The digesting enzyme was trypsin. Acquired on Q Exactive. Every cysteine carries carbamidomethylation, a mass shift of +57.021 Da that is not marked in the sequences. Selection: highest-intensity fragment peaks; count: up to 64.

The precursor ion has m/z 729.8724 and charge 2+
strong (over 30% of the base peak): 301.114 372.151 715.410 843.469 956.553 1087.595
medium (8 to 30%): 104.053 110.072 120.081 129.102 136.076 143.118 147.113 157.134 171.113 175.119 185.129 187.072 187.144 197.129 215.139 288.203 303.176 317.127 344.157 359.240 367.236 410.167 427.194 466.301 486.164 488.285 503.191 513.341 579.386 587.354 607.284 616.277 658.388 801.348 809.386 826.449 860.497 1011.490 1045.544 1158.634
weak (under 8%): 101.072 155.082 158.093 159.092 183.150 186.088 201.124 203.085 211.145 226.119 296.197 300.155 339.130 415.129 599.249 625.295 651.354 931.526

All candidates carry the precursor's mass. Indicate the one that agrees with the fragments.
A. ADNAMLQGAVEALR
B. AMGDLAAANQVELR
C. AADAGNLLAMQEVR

Option: A; peptide: ADNAMLQGAVEALR. The b and y ions that match come to 17 for A, 3 for B and 1 for C.

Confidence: 99%
Assigned peaks: [(956.553, "y9"), (843.469, "y8"), (715.410, "y7"), (1087.595, "y10"), (301.114, "b3"), (372.151, "b4"), (175.119, "y1"), (801.348, "b8"), (1158.634, "y11"), (503.191, "b5"), (344.157, "a4"), (488.285, "y4"), (359.240, "y3"), (587.354, "y5"), (826.449, "y8-NH3"), (171.113, "internal AV"), (658.388, "y6"), (317.127, "internal NAM"), (288.203, "y2"), (185.129, "internal AL"), (486.164, "b5-NH3"), (616.277, "b6"), (143.118, "internal AV-CO"), (187.072, "b2"), (157.134, "internal AL-CO"), (104.053, "Imm-M"), (300.155, "internal AVE"), (186.088, "internal NA"), (599.249, "b6-NH3"), (101.072, "Imm-Q"), (158.093, "y1-NH3"), (203.085, "internal AM")]